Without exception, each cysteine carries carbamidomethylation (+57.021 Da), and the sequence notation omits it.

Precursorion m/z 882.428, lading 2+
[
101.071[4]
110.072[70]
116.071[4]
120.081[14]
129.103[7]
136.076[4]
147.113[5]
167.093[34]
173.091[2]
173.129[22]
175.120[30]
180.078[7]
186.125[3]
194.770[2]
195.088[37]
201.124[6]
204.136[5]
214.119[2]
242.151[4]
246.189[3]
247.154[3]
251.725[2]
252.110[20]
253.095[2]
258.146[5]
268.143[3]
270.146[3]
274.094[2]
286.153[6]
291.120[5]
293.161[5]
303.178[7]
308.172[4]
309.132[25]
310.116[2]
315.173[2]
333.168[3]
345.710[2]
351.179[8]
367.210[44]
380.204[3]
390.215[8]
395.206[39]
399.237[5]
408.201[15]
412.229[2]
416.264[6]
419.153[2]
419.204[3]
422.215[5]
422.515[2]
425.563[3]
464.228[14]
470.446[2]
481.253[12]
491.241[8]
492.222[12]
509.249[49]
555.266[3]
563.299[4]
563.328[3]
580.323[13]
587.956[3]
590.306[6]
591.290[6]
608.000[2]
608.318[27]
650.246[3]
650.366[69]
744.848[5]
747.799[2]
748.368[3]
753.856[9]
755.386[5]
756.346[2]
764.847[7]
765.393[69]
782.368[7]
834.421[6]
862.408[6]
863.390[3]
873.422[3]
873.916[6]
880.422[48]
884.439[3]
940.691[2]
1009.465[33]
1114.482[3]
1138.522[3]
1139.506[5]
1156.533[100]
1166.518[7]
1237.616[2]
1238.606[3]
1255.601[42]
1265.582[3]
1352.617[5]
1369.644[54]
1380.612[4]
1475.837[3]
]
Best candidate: SLGHNVFEN[+0.9840]DSFLQR
Confidence: very high
Alternatives: none found
Mods: deamidation on N9 | Protein match: UDP-glucuronosyltransferase 1A1 (UGT1A1, P22309) | Protein's organism: Homo sapiens | Neutral mass: 1762.841 Da
Explained peaks:
y1: 175.120
y2: 303.178
y3: 416.264
y4: 563.328
y5: 650.366
y6: 765.393
y7: 880.422
y8: 1009.465
y9: 1156.533
y10: 1255.601
y11: 1369.644
y12++: 753.856
y13++: 782.368
b2: 201.124
b3: 258.146
b4: 395.206
b5: 509.249
b6: 608.318
b7: 755.386
b8: 884.439
b10: 1114.482
y2-NH3: 286.153
y3-NH3: 399.237
y6-NH3: 748.368
y7-H2O: 862.408
y7-NH3: 863.390
y9-H2O: 1138.522
y9-NH3: 1139.506
y11-NH3: 1352.617
y12-H2O++: 744.848
b5-H2O: 491.241
b5-NH3: 492.222
b6-H2O: 590.306
b6-NH3: 591.290
a2: 173.129
a4: 367.210
a5: 481.253
a6: 580.323
precursor-H2O++: 873.422
precursor-NH3++: 873.916
GH-CO internal: 167.093
NV-CO internal: 186.125
GH internal: 195.088
NV internal: 214.119
LQ internal: 242.151
HN internal: 252.110
LGH internal: 308.172
GHN internal: 309.132
HNV internal: 351.179
GHNV internal: 408.201
LGHN internal: 422.215
Imm-Q: 101.071
Imm-H: 110.072
Imm-F: 120.081

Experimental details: In terms of species, the sample is from Homo sapiens. Peptide fragmentation: HCD.